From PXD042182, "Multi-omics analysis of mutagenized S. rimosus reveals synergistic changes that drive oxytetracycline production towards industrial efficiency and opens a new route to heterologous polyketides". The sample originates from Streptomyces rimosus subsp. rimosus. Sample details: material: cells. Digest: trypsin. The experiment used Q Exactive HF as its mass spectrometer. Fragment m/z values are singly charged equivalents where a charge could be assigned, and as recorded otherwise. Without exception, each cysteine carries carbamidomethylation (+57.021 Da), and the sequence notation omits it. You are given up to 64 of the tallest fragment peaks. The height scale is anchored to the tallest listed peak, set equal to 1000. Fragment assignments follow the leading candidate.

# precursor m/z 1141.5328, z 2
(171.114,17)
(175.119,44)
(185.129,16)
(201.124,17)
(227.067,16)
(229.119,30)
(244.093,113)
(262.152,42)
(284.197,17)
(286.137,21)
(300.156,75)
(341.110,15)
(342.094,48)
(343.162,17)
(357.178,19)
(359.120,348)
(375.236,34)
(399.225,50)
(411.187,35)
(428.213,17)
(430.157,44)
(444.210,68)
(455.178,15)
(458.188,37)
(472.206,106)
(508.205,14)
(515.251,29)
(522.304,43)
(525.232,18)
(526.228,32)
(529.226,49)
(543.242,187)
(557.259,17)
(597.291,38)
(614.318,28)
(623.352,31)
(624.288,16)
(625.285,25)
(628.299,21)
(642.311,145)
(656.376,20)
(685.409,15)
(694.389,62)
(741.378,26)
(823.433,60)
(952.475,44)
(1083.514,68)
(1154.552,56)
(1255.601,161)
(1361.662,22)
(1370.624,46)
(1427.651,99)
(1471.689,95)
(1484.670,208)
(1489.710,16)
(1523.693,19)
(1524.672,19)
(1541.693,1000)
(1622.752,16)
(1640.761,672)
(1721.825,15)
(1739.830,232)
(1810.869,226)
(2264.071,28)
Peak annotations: 171.11 int. AV, 175.12 y1, 185.13 int. IA, 201.12 int. LS, 227.07 b2-17, 229.12 int. DI, 244.09 b2, 262.15 y2, 284.20 int. IAV, 300.16 int. DIA, 341.11 b3-18, 342.09 b3-17, 357.18 int. QDI, 359.12 b3, 375.24 y3, 399.23 int. DIAV, 428.21 int. QDIA, 444.21 a4, 455.18 b4-17, 472.21 b4, 522.30 y4, 525.23 b5-18, 543.24 b5, 614.32 a6, 623.35 y5, 625.29 b6-17, 628.30 y11^2, 642.31 b6, 694.39 y6, 741.38 b7, 823.43 y7, 952.48 y8, 1083.51 y9, 1154.55 y10, 1255.60 y11, 1370.62 y12, 1427.65 y13, 1484.67 y14, 1523.69 y15-18, 1524.67 y15-17, 1541.69 y15, 1622.75 y16-18, 1640.76 y16, 1721.83 y17-18, 1739.83 y17, 1810.87 y18
Plausible peptides: {"DQDIAVVGGGDTAMEEATFLSR": 0.99}
Mods: none | Precursor mass error: -1.0 ppm | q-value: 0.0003 | Taxon: Streptomyces rimosus | Precursor neutral mass: 2281.051 Da | Order taken from the database: D1-Q2